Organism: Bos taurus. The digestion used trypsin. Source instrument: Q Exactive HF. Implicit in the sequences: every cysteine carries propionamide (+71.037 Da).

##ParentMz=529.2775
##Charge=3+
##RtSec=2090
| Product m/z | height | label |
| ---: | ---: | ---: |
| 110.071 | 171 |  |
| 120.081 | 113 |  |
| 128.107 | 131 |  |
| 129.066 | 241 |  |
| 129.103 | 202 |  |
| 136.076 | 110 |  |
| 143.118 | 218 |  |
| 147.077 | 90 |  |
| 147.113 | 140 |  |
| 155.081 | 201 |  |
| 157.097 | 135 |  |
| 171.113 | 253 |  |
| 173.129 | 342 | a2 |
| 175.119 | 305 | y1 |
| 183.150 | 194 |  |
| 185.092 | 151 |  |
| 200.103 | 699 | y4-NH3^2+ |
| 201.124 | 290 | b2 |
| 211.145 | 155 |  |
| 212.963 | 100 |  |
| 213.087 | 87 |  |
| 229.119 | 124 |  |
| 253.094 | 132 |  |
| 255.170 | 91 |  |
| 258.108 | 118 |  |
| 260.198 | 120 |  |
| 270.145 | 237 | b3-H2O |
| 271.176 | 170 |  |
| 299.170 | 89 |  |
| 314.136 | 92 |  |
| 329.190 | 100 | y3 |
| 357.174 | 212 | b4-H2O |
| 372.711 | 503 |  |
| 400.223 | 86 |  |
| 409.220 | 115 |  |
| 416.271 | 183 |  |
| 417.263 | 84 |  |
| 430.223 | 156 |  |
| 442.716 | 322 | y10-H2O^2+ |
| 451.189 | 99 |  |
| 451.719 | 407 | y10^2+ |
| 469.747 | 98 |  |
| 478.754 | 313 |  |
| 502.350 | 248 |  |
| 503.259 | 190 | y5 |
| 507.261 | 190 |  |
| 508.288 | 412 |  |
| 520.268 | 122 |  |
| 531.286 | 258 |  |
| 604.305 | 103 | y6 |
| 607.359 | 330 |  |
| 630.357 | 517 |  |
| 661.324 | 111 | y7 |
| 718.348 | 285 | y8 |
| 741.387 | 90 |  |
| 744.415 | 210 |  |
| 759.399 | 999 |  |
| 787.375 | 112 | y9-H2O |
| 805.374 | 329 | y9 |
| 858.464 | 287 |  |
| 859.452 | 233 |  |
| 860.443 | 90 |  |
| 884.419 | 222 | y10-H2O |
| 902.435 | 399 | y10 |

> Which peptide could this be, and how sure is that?
VTSSVPLPSGGTSSPGR, probability 99%
Another precursor seems to contribute: GAAVEVDLQR (2+), giving b2 129.066, b4 299.170, y4 531.286, y5 630.357, y6 759.399, y7 858.464